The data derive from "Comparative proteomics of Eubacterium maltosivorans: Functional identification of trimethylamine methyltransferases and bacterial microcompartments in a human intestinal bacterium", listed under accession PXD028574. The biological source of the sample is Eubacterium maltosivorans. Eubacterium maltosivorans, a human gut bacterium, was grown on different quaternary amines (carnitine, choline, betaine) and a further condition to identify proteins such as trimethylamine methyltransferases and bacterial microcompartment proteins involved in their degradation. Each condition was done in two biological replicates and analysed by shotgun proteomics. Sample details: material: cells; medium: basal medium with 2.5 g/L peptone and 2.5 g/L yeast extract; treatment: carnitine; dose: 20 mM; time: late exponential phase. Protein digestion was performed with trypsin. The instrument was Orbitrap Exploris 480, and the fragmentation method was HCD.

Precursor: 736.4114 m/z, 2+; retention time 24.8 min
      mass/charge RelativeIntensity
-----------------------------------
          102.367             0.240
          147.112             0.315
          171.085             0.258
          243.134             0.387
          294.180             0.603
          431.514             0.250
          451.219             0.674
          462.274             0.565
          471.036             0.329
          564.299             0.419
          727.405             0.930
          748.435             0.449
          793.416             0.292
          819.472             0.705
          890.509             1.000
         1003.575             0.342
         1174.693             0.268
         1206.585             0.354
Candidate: EPIEIAASKAPAFK [almost certain, 98%]
PTMs: none | Molecular formula: C68H110N16O20 | Theoretical neutral mass: 1470.8082 Da | Share of listed intensity explained: 76% | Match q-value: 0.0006 | Source protein: HU family DNA-binding protein (CPZ25_009200, A0A4P9C9X5) | Position in protein: 67-80 | Protein's organism: Eubacterium maltosivorans | Observed mass: 1470.808 Da | Residues the ladder does not order: E1-I5, S8-A10, P11-A12
Fragment ions: 147.112 is y(1); 243.134 is internal IE; 294.180 is y(2); 451.219 is b(4)-18; 462.274 is y(4); 564.299 is b(5)-18; 727.405 is precursor-18^2+; 748.435 is y(7); 793.416 is b(8)-18; 819.472 is y(8); 890.509 is y(9)